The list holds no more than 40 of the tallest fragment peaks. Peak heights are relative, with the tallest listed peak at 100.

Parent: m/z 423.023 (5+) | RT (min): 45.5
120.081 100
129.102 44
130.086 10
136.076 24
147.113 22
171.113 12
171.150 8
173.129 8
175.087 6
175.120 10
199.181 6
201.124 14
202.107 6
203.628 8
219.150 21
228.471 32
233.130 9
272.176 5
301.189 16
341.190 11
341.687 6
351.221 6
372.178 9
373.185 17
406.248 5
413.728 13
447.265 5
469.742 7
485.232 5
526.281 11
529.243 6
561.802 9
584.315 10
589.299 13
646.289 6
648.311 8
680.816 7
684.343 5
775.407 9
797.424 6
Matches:
- FVVTGSKDETIHIYDMKK	90%
Mods: none
Chemical formula: C95H151N23O29S
Monoisotopic mass: 2110.0769 Da
Bonds covered: 6 of 17
Protein: p21-activated protein kinase-interacting protein 1 (PAK1IP1, Q9NWT1)
Taxon: Homo sapiens
Fragment ions:
mz,ion
147.11,y1
406.25,y3
203.63,y3^2
684.34,y5
797.42,y6
447.27,b4
589.30,b11^2
129.10,y1-H2O
130.09,y1-NH3
219.15,a2
173.13,int. VT-CO
201.12,int. VT
529.24,int. HIYD
120.08,F immonium
136.08,Y immonium

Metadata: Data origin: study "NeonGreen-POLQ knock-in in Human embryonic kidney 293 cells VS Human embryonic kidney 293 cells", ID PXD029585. Taxonomy: Homo sapiens. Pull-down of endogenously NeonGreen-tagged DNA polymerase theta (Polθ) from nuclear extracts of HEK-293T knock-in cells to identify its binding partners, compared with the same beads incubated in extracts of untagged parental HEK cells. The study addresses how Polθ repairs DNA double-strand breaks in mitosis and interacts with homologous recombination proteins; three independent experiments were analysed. Sample details: strain: HEK-293T; material: nuclear extract; extract: mNeonGreen-Trap immunoprecipitation. Proteolytic enzyme: trypsin. Instrument = Orbitrap Exploris 480; fragmentation = HCD.